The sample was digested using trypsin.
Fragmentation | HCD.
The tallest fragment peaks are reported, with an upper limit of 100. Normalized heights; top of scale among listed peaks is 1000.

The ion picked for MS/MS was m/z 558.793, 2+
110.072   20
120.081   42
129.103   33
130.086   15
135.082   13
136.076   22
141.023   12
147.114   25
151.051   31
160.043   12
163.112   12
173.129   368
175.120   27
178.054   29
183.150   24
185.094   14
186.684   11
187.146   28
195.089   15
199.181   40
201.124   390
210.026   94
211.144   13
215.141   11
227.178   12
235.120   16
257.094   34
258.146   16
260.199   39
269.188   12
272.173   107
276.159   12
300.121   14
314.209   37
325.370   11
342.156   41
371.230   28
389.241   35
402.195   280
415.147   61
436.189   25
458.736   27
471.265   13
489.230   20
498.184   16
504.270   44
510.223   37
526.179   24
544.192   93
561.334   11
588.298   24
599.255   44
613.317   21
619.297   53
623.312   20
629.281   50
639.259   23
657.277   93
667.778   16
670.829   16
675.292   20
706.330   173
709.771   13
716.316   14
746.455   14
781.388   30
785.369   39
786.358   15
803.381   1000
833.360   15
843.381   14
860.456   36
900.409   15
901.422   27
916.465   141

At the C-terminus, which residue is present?
It is lysine (K).

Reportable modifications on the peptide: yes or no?
No, none.

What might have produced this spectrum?
SLLPSDDELK (99%)

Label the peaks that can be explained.
y7 803.381, b2 201.124, a2 173.129, y7 2+ 402.195, y6 706.330, y8 916.465, int PSDDEL 657.277, int PSDDE 544.192, int PSDD 415.147, y5 619.297, y4 504.270, int LL-CO 199.181, y7-H2O 785.369, y2 260.199, b3 314.209, y3 389.241, y1-H2O 129.103, y3-H2O 371.230, y8 2+ 458.736, y1 147.114, int LP-CO 183.150, b6 613.317, y1-NH3 130.086, y7-NH3 786.358, int PS 185.094, int PSD 300.121, int LP 211.144, int LL 227.178